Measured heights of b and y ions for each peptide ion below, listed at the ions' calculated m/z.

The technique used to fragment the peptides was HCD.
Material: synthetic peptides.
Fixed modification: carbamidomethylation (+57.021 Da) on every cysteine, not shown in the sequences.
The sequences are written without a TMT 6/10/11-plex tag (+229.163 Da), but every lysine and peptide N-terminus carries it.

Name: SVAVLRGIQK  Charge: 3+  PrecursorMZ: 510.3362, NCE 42
252.6708, 0.03 y2 2+
317.2022, 0.27 b1
376.2757, 0.43 y1
415.7741, 0.04 y5 2+
416.2707, 0.28 b2
428.2843, 0.13 b6 2+
456.7950, 0.04 b7 2+
472.3161, 0.03 y6 2+
487.3078, 0.93 b3
513.3371, 0.03 b8 2+
521.8503, 0.04 y7 2+
557.3689, 0.11 y8 2+
577.3664, 0.06 b9 2+
586.3762, 1.00 b4
606.9031, 0.08 y9 2+
617.4184, 0.08 y3
674.4398, 0.36 y4
699.4603, 0.14 b5
855.5613, 0.01 b6
943.6250, 0.01 y6
1025.6669, 0.03 b8
1113.7306, 0.01 y8

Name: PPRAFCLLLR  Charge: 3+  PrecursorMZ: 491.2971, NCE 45
175.1190, 1.00 y1
288.2030, 0.13 y2
290.6920, 0.13 b3 2+
326.2106, 0.03 b4 2+
327.2230, 0.11 b1
399.7448, 0.10 b5 2+
401.2871, 0.17 y3
479.7602, 0.41 b6 2+
514.3712, 0.21 y4
536.3022, 0.06 b7 2+
573.3342, 0.06 y9 2+
592.8442, 0.02 b8 2+
674.4018, 0.24 y5
798.4824, 0.02 b5
821.4702, 0.12 y6
892.5073, 0.20 y7
958.5130, 0.04 b6
1071.5970, 0.02 b7

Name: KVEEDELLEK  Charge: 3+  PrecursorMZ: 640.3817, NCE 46
294.2177, 0.14 b1 2+
343.7519, 0.06 b2 2+
376.2757, 0.37 y1
408.2732, 0.17 b3 2+
472.7945, 0.09 b4 2+
505.3183, 0.29 y2
530.3080, 1.00 b5 2+
587.4281, 0.16 b1
594.8293, 0.35 b6 2+
618.4024, 0.21 y3
651.3713, 0.05 b7 2+
686.4965, 0.05 b2
731.4865, 0.06 y4
815.5391, 0.06 b3
860.5291, 0.04 y5
944.5817, 0.04 b4
975.5560, 0.02 y6
1059.6086, 0.22 b5
1104.5986, 0.02 y7
1188.6512, 0.09 b6
1301.7354, 0.02 b7
1332.7096, 0.01 y9

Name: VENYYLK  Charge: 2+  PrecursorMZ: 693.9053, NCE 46
329.2386, 0.86 b1
376.2757, 0.68 y1
458.2812, 0.84 b2
489.3598, 0.35 y2
572.3242, 1.00 b3
652.4232, 0.20 y3
735.3875, 0.44 b4
815.4865, 0.08 y4
898.4508, 0.10 b5